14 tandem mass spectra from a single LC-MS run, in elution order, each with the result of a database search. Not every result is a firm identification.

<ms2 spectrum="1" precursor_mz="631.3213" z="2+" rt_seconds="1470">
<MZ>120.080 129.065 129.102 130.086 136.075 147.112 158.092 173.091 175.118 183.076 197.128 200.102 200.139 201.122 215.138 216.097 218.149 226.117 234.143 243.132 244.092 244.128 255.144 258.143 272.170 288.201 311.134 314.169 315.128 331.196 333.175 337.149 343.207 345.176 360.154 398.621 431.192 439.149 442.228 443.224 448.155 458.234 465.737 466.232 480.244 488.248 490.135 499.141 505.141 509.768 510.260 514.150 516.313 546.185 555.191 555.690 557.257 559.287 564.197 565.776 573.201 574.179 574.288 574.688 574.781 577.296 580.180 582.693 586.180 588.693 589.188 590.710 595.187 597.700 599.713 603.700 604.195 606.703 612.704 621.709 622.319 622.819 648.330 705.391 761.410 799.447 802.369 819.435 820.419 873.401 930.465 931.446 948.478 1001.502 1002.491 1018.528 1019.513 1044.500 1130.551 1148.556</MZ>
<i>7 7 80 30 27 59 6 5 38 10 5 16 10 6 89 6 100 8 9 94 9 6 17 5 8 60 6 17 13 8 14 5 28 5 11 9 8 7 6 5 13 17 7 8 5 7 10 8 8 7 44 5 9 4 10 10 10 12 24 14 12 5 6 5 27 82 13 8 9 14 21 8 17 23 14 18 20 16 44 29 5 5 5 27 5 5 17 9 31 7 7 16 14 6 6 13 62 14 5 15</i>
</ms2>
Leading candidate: IEAQN[Deamidated]KPFDAK, near certain
Interpreted peaks: 120.080 imm F, 129.102 y1-H2O, 130.086 y1-NH3, 147.112 y1, 200.102 AQ internal, 200.139 y2-H2O, 201.122 y2-NH3, 215.138 a2, 216.097 QN[Deamidated]-CO internal, 218.149 y2, 243.132 b2, 244.092 QN[Deamidated] internal, 244.128 N[Deamidated]K internal, 314.169 b3, 315.128 AQN[Deamidated] internal, 333.175 y3, 360.154 PFD internal, 431.192 PFDA internal, 442.228 b4, 443.224 AQN[Deamidated]K internal, 465.737 y8-H2O++, 466.232 y8-NH3++, 480.244 y4, 488.248 N[Deamidated]KPF internal, 510.260 y9++, 557.257 b5, 559.287 y5-H2O, 565.776 y10-H2O++, 574.781 y10++, 577.296 y5, 622.319 precursor-H2O++, 622.819 precursor-H2O++ isotope, 705.391 y6, 820.419 y7, 930.465 y8-H2O, 931.446 y8-NH3, 948.478 y8, 1001.502 y9-H2O, 1002.491 y9-NH3, 1019.513 y9, 1044.500 b9, 1130.551 y10-H2O, 1148.556 y10

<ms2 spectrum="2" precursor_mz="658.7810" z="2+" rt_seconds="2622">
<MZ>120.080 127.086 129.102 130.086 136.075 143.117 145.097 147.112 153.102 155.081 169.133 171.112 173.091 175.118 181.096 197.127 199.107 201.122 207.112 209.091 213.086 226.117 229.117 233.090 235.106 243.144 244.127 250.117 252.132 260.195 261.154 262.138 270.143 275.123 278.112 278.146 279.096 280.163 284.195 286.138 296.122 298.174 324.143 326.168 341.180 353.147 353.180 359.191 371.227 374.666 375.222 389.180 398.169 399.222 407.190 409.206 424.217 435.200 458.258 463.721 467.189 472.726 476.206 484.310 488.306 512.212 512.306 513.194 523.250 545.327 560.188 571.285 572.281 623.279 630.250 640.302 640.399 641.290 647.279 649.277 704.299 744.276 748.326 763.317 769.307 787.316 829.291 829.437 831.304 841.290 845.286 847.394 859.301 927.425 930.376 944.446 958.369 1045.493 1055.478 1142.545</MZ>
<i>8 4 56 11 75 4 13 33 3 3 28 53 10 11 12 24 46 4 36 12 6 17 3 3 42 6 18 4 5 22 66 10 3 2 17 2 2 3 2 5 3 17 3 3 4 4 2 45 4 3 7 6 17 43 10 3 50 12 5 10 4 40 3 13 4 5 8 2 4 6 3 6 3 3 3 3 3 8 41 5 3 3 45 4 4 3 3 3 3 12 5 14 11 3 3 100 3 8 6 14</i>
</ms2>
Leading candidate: IGYSDPSDVPDK plus an aluminium ion in place of three protons (+23.958 Da), site not determined, very likely
Interpreted peaks: 129.102 y1-H2O, 130.086 y1-NH3, 136.075 imm Y, 143.117 a2, 147.112 y1, 153.102 b2-H2O, 171.112 b2, 244.127 y2-H2O, 262.138 y2, 341.180 y3-H2O, 359.191 y3, 458.258 y4, 560.188 b5, 744.276 b7, 831.304 a8, 841.290 b8-H2O, 859.301 b8, 930.376 a9, 958.369 b9

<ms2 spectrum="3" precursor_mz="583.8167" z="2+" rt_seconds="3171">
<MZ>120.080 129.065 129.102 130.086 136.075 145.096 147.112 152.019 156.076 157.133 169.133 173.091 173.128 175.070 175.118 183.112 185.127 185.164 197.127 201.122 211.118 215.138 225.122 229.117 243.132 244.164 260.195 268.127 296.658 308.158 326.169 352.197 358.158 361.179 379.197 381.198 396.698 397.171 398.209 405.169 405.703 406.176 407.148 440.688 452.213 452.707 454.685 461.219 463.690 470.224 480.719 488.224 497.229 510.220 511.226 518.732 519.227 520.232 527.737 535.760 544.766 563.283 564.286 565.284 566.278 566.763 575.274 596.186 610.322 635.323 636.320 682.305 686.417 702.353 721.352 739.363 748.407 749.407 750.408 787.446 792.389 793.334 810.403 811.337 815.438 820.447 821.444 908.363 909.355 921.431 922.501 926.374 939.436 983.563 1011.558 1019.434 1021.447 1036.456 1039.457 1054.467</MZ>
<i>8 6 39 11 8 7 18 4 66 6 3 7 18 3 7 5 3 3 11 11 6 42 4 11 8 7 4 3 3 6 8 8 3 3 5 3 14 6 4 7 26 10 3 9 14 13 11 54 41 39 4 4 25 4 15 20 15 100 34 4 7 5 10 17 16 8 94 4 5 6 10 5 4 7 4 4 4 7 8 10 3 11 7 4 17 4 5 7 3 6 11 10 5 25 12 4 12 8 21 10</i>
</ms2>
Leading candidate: not identified

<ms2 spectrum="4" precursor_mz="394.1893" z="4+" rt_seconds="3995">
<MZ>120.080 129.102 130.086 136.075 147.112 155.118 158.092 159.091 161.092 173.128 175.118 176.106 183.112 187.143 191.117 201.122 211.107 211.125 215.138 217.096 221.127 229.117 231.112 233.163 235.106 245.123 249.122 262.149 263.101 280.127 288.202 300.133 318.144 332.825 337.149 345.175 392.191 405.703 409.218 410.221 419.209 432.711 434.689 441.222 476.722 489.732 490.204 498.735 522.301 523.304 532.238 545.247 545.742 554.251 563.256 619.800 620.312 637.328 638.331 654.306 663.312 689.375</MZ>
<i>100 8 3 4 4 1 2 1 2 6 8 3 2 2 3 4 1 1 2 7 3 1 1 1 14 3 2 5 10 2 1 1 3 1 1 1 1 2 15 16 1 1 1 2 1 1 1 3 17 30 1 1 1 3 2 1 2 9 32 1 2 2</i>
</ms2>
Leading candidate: no confident match

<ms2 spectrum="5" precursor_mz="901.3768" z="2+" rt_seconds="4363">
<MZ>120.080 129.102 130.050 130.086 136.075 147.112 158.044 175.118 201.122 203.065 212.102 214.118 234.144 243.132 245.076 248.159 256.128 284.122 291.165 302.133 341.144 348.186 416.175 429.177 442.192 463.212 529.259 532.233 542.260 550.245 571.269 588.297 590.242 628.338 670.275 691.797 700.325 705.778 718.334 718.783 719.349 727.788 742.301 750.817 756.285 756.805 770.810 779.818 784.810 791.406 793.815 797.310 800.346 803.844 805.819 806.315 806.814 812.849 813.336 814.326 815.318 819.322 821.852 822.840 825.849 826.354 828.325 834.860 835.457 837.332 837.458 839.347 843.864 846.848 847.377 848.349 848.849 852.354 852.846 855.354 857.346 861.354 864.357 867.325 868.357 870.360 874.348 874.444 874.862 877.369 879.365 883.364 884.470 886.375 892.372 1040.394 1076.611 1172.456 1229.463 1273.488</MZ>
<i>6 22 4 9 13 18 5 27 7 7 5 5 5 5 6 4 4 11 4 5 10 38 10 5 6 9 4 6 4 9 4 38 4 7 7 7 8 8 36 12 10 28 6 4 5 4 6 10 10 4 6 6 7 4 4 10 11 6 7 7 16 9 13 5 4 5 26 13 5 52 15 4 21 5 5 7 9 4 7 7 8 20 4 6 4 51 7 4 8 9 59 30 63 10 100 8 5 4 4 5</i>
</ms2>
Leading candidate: DSVNLTWTEPASDGGSK + a calcium ion in place of two protons (+37.947 Da) (site open), very likely
Interpreted peaks: 129.102 y1-H2O, 130.086 y1-NH3, 147.112 y1, 203.065 b2, 234.144 y2, 256.128 PAS internal, 284.122 b3-H2O, 291.165 y3, 302.133 b3, 348.186 y4, 416.175 b4, 463.212 y5, 529.259 b5, 532.233 y6-H2O, 550.245 y6, 700.325 y8-H2O, 718.334 y8, 742.301 y14-NH3++, 750.817 y14++, 800.346 y15++, 834.860 y16-H2O++, 843.864 y16++, 892.372 precursor-H2O++, 1172.456 y11, 1273.488 y12

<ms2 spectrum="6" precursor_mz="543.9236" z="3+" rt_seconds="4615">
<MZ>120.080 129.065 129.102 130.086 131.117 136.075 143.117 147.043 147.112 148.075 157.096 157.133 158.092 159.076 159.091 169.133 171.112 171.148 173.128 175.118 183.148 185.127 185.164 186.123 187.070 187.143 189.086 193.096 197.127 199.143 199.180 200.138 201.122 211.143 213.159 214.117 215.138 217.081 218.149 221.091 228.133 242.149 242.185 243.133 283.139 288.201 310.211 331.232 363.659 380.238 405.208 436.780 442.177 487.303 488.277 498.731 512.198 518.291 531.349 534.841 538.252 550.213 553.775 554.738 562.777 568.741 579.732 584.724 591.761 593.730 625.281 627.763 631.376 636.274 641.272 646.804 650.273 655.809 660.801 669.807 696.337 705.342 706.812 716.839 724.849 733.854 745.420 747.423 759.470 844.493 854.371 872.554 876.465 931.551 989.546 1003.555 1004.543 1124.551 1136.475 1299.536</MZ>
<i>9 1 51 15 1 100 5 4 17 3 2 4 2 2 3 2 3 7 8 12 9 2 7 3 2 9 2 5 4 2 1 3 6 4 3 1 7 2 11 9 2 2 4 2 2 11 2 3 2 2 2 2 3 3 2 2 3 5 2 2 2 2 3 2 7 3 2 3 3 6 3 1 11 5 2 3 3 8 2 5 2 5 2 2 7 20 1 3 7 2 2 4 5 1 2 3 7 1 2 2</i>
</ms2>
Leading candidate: no peptide assigned

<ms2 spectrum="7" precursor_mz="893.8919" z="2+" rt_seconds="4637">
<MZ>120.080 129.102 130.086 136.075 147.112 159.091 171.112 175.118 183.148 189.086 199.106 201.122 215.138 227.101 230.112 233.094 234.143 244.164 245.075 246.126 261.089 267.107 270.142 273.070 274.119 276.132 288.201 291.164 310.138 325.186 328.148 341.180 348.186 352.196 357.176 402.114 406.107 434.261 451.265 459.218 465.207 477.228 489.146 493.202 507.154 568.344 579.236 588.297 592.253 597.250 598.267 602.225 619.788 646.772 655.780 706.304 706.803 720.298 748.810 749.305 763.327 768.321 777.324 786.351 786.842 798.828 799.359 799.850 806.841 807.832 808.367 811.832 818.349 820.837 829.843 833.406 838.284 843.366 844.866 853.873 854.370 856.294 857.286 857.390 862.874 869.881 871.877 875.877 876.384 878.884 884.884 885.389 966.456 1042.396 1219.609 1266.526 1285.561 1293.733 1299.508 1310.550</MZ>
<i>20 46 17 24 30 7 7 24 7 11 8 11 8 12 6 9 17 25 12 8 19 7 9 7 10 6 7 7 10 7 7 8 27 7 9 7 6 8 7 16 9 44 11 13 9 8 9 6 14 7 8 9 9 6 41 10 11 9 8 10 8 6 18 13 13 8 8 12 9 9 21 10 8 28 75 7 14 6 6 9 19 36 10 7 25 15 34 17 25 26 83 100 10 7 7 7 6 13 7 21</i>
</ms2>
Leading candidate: TSVSLAWSVPEDEGGSK + a calcium ion in place of two protons (+37.947 Da) (site open), very likely
Interpreted peaks: 129.102 y1-H2O, 130.086 y1-NH3, 147.112 y1, 159.091 imm W, 189.086 b2, 234.143 y2, 270.142 b3-H2O, 291.164 y3, 348.186 y4, 357.176 b4-H2O, 459.218 y5-H2O, 477.228 y5, 592.253 y6, 706.803 y13++, 799.850 y15++, 838.284 y8-H2O, 843.366 y16++, 856.294 y8, 884.884 precursor-H2O++, 885.389 precursor-H2O++ isotope, 1042.396 y10, 1299.508 y12, 1310.550 b12

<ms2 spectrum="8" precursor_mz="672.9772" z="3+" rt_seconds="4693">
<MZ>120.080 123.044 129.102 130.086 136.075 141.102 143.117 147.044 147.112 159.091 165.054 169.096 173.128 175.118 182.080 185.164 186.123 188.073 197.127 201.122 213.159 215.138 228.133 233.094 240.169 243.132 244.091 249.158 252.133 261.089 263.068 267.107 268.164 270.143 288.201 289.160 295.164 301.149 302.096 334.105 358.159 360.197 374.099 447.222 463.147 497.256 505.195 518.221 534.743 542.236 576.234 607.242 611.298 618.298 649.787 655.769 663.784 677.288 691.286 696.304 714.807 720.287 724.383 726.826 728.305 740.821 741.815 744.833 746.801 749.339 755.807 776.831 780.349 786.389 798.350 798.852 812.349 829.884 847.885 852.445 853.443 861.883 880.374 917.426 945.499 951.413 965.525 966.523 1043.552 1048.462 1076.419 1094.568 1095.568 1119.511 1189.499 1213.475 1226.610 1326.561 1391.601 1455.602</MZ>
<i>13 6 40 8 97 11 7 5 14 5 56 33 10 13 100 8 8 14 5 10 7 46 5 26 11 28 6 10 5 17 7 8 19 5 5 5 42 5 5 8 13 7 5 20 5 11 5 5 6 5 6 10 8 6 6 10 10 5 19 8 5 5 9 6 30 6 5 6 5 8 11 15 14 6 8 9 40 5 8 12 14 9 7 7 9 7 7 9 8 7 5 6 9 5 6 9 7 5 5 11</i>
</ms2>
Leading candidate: IEDM[Oxidation]AMMTHLHEPAVLY, likely; else IEDMAMM[Oxidation]THLHEPAVLY, long shot
Interpreted peaks (first sequence): 136.075 imm Y, 182.080 y1, 215.138 a2, 243.132 b2, 268.164 PAV internal, 295.164 y2, 334.105 DM[Oxidation]A internal, 358.159 b3, 463.147 EDM[Oxidation]A internal, 505.195 b4, 576.234 b5, 663.784 b11++, 728.305 b12++, 776.831 b13++, 812.349 b14++, 861.883 b15++, 1076.419 b9, 1189.499 b10, 1326.561 b11, 1391.601 b12-CH4SO, 1455.602 b12

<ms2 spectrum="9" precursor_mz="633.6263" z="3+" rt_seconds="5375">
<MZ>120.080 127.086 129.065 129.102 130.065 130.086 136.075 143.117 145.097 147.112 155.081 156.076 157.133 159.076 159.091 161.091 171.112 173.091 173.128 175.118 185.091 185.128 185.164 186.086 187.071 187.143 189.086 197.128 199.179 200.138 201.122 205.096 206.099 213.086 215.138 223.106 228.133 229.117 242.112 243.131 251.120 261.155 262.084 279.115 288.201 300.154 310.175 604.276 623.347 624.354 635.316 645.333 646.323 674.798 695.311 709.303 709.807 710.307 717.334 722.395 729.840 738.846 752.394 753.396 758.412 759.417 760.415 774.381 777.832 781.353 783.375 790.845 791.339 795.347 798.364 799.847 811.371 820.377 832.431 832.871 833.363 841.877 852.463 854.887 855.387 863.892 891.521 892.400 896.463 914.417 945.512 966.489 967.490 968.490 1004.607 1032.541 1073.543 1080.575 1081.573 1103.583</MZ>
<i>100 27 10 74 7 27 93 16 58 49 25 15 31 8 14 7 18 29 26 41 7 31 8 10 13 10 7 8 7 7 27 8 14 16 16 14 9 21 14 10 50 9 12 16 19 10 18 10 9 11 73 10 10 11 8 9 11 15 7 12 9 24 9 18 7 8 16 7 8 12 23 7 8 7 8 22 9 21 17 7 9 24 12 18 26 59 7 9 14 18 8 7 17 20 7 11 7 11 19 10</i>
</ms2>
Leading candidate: ATSYTITSLIENQEYK + a calcium ion in place of two protons (+37.947 Da) (site open), toss-up
Interpreted peaks: 129.102 y1-H2O, 130.086 y1-NH3, 136.075 imm Y, 145.097 a2, 147.112 y1, 155.081 b2-H2O, 173.091 b2, 242.112 b3-H2O, 310.175 y2, 729.840 y12-H2O++, 738.846 y12++, 811.371 y13-H2O++, 820.377 y13++, 854.887 y14-H2O++, 855.387 y14-NH3++, 863.892 y14++, 914.417 y15++

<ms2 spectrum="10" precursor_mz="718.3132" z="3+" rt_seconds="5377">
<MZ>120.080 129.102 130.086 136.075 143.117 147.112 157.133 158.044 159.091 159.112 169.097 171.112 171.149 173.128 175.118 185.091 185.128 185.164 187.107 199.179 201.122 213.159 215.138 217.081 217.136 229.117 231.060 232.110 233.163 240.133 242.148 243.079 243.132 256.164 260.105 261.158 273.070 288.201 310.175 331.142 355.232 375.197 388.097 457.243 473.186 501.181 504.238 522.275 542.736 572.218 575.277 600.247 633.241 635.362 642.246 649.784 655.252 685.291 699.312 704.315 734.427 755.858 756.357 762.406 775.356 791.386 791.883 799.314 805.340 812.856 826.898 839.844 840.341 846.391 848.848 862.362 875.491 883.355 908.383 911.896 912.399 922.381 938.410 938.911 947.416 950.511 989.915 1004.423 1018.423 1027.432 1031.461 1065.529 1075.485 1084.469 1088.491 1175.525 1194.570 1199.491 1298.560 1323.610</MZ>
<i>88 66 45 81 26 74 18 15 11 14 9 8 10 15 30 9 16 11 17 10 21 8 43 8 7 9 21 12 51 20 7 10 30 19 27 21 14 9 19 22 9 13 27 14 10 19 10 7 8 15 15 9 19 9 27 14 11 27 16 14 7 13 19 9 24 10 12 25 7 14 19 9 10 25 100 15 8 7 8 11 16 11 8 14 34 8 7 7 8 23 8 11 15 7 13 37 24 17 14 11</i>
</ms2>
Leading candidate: VC[Carbamidomethyl]AVNAAGVGPFSEPSDFYK with a calcium ion in place of two protons (+37.947 Da) (unlocalised), toss-up
Interpreted peaks: 120.080 imm F, 129.102 y1-H2O, 130.086 y1-NH3, 136.075 imm Y, 147.112 y1, 232.110 a2, 260.105 b2, 310.175 y2, 331.142 b3, 457.243 y3, 685.291 y19+++, 756.357 y6, 805.340 y15++, 862.362 y16++, 911.896 y17++, 912.399 y17++ isotope, 938.410 y18-H2O++, 938.911 y18-NH3++, 947.416 y18++, 1018.423 y19-H2O++, 1027.432 y19++

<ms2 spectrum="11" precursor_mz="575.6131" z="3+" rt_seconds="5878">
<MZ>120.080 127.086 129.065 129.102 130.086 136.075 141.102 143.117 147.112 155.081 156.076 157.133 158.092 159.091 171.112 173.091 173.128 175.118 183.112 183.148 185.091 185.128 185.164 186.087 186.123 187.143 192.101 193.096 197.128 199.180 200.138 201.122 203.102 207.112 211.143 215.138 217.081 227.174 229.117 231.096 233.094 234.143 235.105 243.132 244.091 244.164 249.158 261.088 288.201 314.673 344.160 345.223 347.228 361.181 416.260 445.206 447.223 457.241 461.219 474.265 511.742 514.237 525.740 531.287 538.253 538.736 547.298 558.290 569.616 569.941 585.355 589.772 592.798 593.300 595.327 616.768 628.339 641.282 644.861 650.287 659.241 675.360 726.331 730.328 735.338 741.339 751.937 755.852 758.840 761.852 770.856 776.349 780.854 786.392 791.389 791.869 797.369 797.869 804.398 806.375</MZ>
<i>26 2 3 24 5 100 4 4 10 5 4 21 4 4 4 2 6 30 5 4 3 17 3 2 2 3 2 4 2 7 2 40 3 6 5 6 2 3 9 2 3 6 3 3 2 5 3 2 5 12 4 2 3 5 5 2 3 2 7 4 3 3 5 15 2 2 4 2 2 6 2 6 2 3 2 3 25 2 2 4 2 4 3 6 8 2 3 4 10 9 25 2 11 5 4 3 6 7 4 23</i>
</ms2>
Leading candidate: LAAGLAGSLEEQMAGLR, carrying a calcium ion in place of two protons (+37.947 Da) at an undetermined site, very likely
Interpreted peaks: 157.133 a2, 158.092 y1-NH3, 175.118 y1, 185.128 b2, 288.201 y2, 345.223 y3, 416.260 y4, 514.237 y15+++, 547.298 y5, 569.941 precursor-NH3+++, 641.282 y12-H2O++, 650.287 y12++, 675.360 y6, 726.331 y14-H2O++, 735.338 y14++, 761.852 y15-H2O++, 770.856 y15++, 786.392 y7-H2O, 797.369 y16-H2O++, 797.869 y16-H2O++ isotope, 804.398 y7, 806.375 y16++

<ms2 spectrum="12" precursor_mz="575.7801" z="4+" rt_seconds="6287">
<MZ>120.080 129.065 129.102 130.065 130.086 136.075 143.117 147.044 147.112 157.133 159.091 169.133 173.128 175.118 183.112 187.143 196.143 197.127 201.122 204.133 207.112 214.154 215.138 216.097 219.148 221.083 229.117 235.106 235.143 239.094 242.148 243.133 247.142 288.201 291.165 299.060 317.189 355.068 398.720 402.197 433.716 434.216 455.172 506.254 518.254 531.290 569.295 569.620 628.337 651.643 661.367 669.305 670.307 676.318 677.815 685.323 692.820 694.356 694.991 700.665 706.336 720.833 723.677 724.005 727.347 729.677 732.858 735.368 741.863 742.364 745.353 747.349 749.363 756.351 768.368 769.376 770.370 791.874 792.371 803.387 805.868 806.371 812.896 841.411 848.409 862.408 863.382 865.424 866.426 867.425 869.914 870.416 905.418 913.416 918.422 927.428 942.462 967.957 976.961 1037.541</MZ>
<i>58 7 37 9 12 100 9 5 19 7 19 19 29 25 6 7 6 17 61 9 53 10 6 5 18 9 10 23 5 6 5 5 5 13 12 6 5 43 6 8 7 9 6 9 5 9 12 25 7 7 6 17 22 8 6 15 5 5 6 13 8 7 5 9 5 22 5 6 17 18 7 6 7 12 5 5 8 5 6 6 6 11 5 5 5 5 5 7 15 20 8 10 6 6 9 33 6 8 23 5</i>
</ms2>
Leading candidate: unidentified

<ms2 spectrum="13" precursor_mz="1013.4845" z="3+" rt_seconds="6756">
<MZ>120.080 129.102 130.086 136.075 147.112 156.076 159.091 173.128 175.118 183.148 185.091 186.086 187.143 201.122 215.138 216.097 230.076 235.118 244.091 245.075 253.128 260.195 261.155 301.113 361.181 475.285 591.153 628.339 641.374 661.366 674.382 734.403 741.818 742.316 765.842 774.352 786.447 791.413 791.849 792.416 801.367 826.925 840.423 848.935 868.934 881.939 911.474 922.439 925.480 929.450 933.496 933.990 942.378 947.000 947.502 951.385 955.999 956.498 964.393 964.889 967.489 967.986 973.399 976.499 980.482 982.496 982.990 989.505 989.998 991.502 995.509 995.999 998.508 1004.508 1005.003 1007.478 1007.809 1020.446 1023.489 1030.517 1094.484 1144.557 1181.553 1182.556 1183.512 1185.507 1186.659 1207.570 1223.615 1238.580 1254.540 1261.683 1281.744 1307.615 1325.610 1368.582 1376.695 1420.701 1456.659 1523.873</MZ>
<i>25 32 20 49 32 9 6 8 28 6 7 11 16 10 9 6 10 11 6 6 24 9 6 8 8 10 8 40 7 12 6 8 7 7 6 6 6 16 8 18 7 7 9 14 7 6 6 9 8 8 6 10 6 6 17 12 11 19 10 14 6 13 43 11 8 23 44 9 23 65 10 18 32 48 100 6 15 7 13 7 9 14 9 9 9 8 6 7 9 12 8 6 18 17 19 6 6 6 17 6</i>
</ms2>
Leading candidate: QGC[Carbamidomethyl]N[Deamidated]EILRPDM[Oxidation]LTALYNTHMWSQIK with an M+2 precursor, toss-up; else QGC[Carbamidomethyl]NEILRPDM[Oxidation]LTALYNTHMWSQIK with an M+3 precursor, long shot; else QGC[Carbamidomethyl]NEILRP[Oxidation]DMLTALYNTHMWSQIK with an M+3 precursor, long shot
Interpreted peaks (first sequence): 129.102 y1-H2O, 130.086 y1-NH3, 136.075 imm Y, 147.112 y1, 159.091 imm W, 186.086 b2, 260.195 y2, 475.285 y4, 661.366 y5, 1030.517 y8, 1144.557 y9, 1307.615 y10, 1420.701 y11

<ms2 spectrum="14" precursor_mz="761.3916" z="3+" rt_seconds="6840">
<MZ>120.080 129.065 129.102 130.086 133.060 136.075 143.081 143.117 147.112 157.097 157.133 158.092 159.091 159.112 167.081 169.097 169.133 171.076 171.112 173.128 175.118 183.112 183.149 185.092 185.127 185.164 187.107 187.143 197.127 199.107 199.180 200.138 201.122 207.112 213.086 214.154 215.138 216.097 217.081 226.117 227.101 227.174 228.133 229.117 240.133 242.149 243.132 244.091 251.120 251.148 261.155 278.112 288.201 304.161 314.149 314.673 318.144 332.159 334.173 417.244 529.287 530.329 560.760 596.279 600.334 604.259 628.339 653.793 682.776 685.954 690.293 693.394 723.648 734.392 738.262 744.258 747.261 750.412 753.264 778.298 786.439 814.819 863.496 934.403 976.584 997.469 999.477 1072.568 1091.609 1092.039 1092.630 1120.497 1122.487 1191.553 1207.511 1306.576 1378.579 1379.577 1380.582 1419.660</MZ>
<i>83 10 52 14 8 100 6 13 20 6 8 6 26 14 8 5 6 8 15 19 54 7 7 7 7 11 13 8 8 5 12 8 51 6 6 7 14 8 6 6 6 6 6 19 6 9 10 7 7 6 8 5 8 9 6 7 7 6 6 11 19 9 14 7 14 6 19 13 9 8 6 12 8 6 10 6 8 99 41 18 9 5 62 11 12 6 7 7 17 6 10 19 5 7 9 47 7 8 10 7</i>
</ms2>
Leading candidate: VSWRPPADD[Dehydrated]GGADILGYILER, toss-up; else VSWRPPAD[Dehydrated]DGGADILGYILER, toss-up
Interpreted peaks (first sequence): 129.065 GA internal, 136.075 imm Y, 143.117 LG-CO internal, 158.092 y1-NH3, 159.091 imm W, 159.112 a2, 169.097 b2-H2O, 171.112 LG internal, 175.118 y1, 187.107 b2, 199.180 IL-CO internal, 201.122 DI-CO internal, 215.138 LE-CO internal, 227.174 IL internal, 229.117 DI internal, 243.132 LE internal, 244.091 GAD internal, 304.161 y2, 334.173 LGY internal, 417.244 y3, 529.287 b4, 530.329 y4, 560.760 b11++, 596.279 b12++, 653.793 b13++, 693.394 y5, 750.412 y6, 863.496 y7, 976.584 y8, 1091.609 y9, 1092.039 y20++, 1191.553 b12, 1306.576 b13, 1419.660 b14

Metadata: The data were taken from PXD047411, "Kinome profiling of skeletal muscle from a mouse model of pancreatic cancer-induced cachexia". Source species: Mus musculus. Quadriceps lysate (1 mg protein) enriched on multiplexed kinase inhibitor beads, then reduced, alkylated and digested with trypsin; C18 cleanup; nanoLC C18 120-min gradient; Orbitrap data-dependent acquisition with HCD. Protease used: trypsin. The instrument in this experiment was Q Exactive HF; ions were fragmented by HCD.